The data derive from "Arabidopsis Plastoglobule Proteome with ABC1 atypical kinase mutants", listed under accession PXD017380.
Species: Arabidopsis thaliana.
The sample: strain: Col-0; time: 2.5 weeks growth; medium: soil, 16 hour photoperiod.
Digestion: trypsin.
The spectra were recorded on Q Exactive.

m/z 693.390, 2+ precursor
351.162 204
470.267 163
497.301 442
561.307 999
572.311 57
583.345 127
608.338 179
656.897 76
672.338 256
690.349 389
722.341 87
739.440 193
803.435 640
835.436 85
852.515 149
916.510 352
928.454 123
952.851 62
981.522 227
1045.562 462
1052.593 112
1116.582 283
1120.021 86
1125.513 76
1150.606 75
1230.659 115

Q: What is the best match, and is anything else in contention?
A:
  GVLAEILEPIM(ox)GK (very strong, 99%)

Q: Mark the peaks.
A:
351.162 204 unknown
470.267 163 b5
497.301 442 unknown
561.307 999 y5
572.311 57 unknown
583.345 127 b6
608.338 179 unknown
656.897 76 unknown
672.338 256 y6-H2O
690.349 389 y6
722.341 87 unknown
739.440 193 y7-CH4SO
803.435 640 y7
835.436 85 unknown
852.515 149 y8-CH4SO
916.510 352 y8
928.454 123 unknown
952.851 62 unknown
981.522 227 unknown
1045.562 462 y9
1052.593 112 y10-CH4SO
1116.582 283 unknown
1120.021 86 unknown
1125.513 76 unknown
1150.606 75 unknown
1230.659 115 unknown

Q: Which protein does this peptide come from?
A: Cytochrome P450 97B3, chloroplastic (CYP97B3, O23365), residues 146 to 158; number of other genes with the same peptide: 2.

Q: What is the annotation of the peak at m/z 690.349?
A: The ion at m/z 690.349 is y6, corresponding to the last 6 residues (EPIMGK), charge 1+.